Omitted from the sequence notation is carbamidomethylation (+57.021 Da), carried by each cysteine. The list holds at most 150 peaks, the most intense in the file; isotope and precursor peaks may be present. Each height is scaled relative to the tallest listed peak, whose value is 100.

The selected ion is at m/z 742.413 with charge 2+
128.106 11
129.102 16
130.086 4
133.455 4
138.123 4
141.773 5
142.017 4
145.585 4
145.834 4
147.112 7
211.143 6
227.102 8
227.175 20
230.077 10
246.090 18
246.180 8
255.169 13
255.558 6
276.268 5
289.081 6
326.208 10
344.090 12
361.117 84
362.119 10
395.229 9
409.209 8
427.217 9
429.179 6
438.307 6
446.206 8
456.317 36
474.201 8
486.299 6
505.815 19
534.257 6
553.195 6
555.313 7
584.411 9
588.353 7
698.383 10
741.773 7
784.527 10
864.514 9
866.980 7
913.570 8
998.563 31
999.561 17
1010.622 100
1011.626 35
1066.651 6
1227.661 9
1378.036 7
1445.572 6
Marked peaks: y1 +K (147.112), y2 +V (246.180), y4 +PI (456.317), y5 +K (584.411), y7 +SI (784.527), y8 +E (913.570), y9 +P (1010.622), y9^2 (505.815), b2 +MN (246.090), b3 +D (361.117), b4 +L (474.201), y1-18 (129.102), y1-17 (130.086), y4-18 (438.307), b3-17 (344.090), a4 (446.206), internal LP (211.143), internal PE (227.102), internal ND (230.077), internal LPES (427.217), internal PESIK (555.313), b3 isotope (362.119), y9 isotope (1011.626)
Peptide: MNDLPESIKPIVK
How sure: 0.99
Monoisotopic mass: 1482.8116 Da
Share of listed intensity explained: 63%
Bonds covered: 9 of 12
Source protein: ATP synthase subunit alpha (atpA, A5FL34)
Cleavage: one end was not made by the enzyme

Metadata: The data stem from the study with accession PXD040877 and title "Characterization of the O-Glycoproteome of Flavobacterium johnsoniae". The sample originates from Flavobacterium johnsoniae UW101. The sample: strain: UW101; extract: SDS-PAGE gel bands, trypsin digest. Digest: trypsin. Run on Orbitrap Fusion Lumos.